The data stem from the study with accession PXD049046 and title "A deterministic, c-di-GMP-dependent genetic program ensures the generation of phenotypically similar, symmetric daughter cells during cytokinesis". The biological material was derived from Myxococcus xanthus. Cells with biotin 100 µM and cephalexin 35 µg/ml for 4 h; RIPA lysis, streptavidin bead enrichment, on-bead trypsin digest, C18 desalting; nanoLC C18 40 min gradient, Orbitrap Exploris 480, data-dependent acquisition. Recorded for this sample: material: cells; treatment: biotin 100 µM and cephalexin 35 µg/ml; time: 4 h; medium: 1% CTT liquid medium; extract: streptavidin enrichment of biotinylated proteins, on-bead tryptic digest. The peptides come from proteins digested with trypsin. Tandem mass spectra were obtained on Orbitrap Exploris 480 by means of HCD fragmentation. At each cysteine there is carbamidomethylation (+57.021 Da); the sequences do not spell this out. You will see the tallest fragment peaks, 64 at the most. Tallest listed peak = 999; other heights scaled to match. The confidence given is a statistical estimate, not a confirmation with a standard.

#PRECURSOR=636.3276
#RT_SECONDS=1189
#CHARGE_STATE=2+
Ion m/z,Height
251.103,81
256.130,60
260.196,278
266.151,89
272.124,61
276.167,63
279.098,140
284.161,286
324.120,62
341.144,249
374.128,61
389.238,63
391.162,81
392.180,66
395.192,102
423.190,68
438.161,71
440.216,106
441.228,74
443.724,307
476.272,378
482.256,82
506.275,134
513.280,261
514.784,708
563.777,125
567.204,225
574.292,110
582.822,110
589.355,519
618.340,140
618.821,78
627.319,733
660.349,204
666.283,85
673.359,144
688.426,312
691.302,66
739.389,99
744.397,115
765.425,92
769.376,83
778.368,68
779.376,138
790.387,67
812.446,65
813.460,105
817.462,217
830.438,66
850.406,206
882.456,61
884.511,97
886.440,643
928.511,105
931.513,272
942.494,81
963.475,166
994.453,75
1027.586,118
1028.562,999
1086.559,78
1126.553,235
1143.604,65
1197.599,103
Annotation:
- 260.196: y2
- 389.238: y3
- 476.272: y4
- 589.355: y5
- 688.426: y6
- 817.462: y7
- 931.513: y8
- 1028.562: y9
- 514.784: y9^2
- 1143.604: y10
- 341.144: b3
- 506.275: y9-NH3^2
- 1126.553: y10-NH3
- 563.777: y10-NH3^2
- 324.120: b3-NH3
- 438.161: b4-NH3
- 567.204: b5-NH3
- 666.283: b6-NH3
- 778.368: b7-H2O
- 994.453: b9-H2O
- 627.319: p-H2O^2
- 440.216: int PNEV
Sequences that fit:
1) QDPNEVISEIK	99%
Modified residues: none; Precursor mass error: +0.1 ppm; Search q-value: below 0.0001